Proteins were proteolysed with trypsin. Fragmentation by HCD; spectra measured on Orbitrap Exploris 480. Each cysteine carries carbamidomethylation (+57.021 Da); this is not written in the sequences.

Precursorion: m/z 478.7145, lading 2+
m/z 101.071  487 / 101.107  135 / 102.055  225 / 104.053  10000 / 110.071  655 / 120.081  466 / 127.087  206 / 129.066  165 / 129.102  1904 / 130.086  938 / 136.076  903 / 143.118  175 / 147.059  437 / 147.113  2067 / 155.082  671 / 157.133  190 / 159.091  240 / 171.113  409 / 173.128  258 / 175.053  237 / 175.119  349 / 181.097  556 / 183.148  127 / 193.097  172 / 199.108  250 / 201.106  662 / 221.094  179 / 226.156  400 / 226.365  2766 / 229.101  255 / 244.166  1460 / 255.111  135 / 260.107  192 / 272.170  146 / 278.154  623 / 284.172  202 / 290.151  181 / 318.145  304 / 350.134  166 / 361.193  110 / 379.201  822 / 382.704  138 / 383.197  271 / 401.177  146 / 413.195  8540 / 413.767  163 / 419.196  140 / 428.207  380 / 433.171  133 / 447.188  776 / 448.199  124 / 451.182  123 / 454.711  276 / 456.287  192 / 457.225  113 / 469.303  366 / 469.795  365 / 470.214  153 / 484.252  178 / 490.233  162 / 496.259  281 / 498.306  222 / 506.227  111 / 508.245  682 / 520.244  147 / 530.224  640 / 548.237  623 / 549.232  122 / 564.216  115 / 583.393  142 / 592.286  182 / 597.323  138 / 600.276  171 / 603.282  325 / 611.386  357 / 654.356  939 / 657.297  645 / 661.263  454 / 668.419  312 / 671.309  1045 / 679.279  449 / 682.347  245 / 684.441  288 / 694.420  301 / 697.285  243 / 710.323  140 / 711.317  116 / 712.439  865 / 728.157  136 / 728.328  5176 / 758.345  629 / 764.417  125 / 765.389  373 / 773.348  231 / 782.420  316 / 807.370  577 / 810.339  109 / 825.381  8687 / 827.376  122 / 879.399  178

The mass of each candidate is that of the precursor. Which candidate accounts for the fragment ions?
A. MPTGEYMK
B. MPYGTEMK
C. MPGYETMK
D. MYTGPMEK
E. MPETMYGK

C; MPGYETMK. The counts of b and y ions that match are 7 for A, 8 for B, 10 for C, 3 for D and 5 for E.

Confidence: 99%
Fragment annotation: 101.11 (immonium K) | 102.06 (immonium E) | 104.05 (immonium M) | 127.09 (internal-PG-CO) | 129.10 (y1-H2O) | 130.09 (y1-NH3) | 136.08 (immonium Y) | 147.11 (y1) | 155.08 (internal-PG) | 193.10 (internal-GY-CO) | 201.11 (a2) | 221.09 (internal-GY) | 229.10 (b2) | 278.15 (y2) | 318.15 (internal-PGY) | 350.13 (internal-GYE) | 361.19 (y3-H2O) | 379.20 (y3) | 413.20 (y7++) | 447.19 (internal-PGYE) | 451.18 (internal-GYET) | 490.23 (y4-H2O) | 508.25 (y4) | 548.24 (internal-PGYET) | 661.26 (b6-H2O) | 671.31 (y5) | 679.28 (b6) | 710.32 (y6-H2O) | 728.33 (y6) | 807.37 (y7-H2O) | 825.38 (y7)